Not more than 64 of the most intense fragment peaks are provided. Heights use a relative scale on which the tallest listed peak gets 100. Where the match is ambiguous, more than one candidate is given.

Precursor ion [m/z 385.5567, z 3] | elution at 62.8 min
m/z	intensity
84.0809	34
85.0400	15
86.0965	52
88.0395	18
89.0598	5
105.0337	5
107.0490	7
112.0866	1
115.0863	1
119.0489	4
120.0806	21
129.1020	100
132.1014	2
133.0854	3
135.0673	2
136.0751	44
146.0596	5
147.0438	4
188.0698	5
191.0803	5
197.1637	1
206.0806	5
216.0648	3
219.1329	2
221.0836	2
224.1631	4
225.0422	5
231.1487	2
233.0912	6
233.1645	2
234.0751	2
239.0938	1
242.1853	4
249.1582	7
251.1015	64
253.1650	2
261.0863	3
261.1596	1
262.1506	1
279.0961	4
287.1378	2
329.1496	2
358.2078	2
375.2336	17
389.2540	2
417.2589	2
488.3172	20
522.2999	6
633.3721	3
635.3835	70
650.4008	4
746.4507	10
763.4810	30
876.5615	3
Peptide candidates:
1) DYIKFLRSI, near certain, 99%
Calculated monoisotopic mass: 1153.6495 Da
Precursor mass error: -1.1 ppm
Share of listed intensity explained: 65%
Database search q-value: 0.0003
Source protein: Histone deacetylase 1 (HDAC1, Q13547)
Position in protein: 71-79
Protein's organism: Homo sapiens
Neutral mass: 1153.648 Da
Residues whose order the peaks leave open: D1-Y2
Assigned peaks:
* 132.1014 = y1
* 219.1329 = y2
* 375.2336 = y3
* 488.3172 = y4
* 635.3835 = y5
* 763.4810 = y6
* 876.5615 = y7
* 279.0961 = b2
* 358.2078 = y3-NH3
* 746.4507 = y6-NH3
* 261.0863 = b2-H2O
* 88.0395 = a1
* 251.1015 = a2
* 233.1645 = internal FL-CO
* 242.1853 = internal IK
* 261.1596 = internal FL
* 389.2540 = internal IKF
* 417.2589 = internal FLR
* 84.0809 = Imm-K-NH3
* 86.0965 = Imm-L/I
* 112.0866 = Imm-R-NH3
* 120.0806 = Imm-F
* 136.0751 = Imm-Y

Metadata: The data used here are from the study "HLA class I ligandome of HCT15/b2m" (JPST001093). Species: Homo sapiens. These are peptides measured without any protease digest. The mass spectrometer was Q Exactive.